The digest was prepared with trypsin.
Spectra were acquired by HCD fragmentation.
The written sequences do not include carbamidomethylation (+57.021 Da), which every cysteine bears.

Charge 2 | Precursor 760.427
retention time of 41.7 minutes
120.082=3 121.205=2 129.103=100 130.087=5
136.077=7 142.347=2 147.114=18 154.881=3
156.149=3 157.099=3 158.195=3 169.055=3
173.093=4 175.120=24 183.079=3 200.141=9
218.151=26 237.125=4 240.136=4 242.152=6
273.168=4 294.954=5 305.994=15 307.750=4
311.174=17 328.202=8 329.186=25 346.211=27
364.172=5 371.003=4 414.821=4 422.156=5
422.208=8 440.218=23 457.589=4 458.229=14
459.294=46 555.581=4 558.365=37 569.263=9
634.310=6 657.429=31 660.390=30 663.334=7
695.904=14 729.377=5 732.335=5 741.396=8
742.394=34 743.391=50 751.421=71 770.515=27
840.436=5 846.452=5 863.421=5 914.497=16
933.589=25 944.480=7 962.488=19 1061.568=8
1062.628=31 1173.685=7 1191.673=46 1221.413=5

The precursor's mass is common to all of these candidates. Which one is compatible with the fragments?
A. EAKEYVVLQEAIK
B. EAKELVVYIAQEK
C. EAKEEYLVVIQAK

Which one? C, EAKEEYLVVIQAK. Compare the matched b and y ions: 7 for A, 7 for B and 17 for C.

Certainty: secure
Ions assigned: y1-H2O 129.103, y1-NH3 130.087, Imm-Y 136.077, y1 147.114, a2 173.093, b2-H2O 183.079, y2-H2O 200.141, y2 218.151, int(IQ) 242.152, b3-H2O 311.174, y3-H2O 328.202, b3 329.186, y3 346.211, int(EEY) 422.156, b4-H2O 440.218, b4 458.229, y4 459.294, y5 558.365, b5-H2O 569.263, y6 657.429, y11++ 660.390, y12++ 695.904, b6-H2O 732.335, parent-H2O++ 751.421, y7 770.515, b7 863.421, y8 933.589, b8-H2O 944.480, b8 962.488, b9 1061.568, y9 1062.628, y10 1191.673